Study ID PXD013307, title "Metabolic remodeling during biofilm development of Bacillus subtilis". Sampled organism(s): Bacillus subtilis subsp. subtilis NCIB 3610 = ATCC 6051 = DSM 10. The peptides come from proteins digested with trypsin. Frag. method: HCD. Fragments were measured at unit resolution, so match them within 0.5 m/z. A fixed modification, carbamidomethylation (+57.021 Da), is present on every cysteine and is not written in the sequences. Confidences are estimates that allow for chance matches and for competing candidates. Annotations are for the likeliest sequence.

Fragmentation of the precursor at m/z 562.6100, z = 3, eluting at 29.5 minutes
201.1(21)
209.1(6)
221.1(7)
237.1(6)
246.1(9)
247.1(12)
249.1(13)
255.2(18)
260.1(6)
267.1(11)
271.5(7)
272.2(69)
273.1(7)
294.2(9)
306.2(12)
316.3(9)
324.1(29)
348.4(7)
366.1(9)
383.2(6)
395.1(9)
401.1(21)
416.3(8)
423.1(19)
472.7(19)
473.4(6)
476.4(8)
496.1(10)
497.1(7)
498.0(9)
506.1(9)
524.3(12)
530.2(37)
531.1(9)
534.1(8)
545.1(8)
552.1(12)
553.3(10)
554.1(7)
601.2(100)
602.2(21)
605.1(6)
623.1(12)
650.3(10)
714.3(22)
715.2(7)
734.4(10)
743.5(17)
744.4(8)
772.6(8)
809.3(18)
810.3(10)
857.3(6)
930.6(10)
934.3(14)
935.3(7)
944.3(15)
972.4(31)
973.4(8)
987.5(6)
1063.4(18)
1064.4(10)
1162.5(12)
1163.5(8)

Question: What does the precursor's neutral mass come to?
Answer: 1684.808 Da, calculated as (m/z − 1.00728) × 3.

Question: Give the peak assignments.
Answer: 272.2 = y2; 401.1 = y3; 530.2 = y4; 601.2 = y5; 714.3 = y6; 934.3 = y8; 1063.4 = y9; 1162.5 = y10; 650.3 = y11^2; 743.5 = y13^2; 201.1 = b2; 524.3 = b5; 623.1 = b6; 809.3 = b8; 972.4 = b9; 255.2 = y2-NH3; 383.2 = y3-H2O; 506.1 = b5-H2O; 605.1 = b6-H2O; 534.1 = b10-H2O^2; 496.1 = y13^3 or a5; 734.4 = y13-H2O^2 or b7-H2O; 531.1 = y4 M+1; 602.2 = y5 M+1; 715.2 = y6 M+1; 810.3 = b8 M+1; 935.3 = y8 M+1; 973.4 = b9 M+1; 1064.4 = y9 M+1; 1163.5 = y10 M+1

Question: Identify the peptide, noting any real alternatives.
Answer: TVEGHVEGYIAEEPR
Est. probability: 0.99
Could also be: -

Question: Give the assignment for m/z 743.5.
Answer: m/z 743.5 is labelled y13^2, which refers to the last 13 residues (EGHVEGYIAEEPR), charge 2+.

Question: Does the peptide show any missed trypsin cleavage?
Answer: The peptide contains none.